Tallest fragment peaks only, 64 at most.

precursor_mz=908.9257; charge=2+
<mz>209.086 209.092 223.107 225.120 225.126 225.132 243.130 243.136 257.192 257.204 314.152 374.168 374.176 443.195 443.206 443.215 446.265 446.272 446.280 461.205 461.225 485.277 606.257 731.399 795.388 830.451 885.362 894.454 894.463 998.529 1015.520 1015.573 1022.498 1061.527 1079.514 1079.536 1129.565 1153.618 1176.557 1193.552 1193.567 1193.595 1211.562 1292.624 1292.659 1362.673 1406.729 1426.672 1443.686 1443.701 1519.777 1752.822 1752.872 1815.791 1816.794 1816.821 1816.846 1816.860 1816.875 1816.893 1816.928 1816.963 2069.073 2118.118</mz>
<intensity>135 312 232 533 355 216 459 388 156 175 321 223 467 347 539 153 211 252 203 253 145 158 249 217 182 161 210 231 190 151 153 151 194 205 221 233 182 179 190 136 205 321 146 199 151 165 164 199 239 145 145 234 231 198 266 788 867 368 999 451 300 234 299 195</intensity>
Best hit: (ac)-SIMSYNGGAVMAM(ox)KGKN (confidence 55%); or (ac)-SIMSYNGGAVM(ox)AMKGKN (confidence 45%)
Same sequence; the site is what is uncertain.
Assignments for the first candidate: 225.126 b2-H2O, 243.136 b2, 374.176 b3, 443.195 b4-H2O, 446.272 y4, 461.205 b4, 606.257 b5-H2O, 795.388 y7, 830.451 y8-CH4SO, 894.454 y8, 1022.498 y10, 1079.536 y11, 1176.557 y12-NH3, 1193.567 y12, 1426.672 y14-NH3, 1443.686 y14, 1816.846 p

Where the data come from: The sample under study is from Homo sapiens. HLA-DQ-bound peptides were purified with an HLA-DQ-specific antibody from 16 HLA-homozygous B lymphoblastoid cell lines covering 14 frequent HLA-DQ molecules. The data were used to train and evaluate a peptide presentation predictor and to test whether trans-only HLA-DQ alpha/beta variants contribute to the HLA-DQ immunopeptidome. Each cell line's eluate was fractionated by reversed-phase HPLC, and each fraction was run separately. The sample: run type: fraction series; strain: IHW09090; material: HLA-homozygous B lymphoblastoid cells; medium: RPMI with 15% fetal bovine serum and sodium pyruvate; extract: HLA-DQ-bound peptides (SPVL3 antibody affinity eluate); fraction: RP-HPLC fraction 21. No digest: the peptides were measured without adding a protease. Spectrometer: TripleTOF 5600.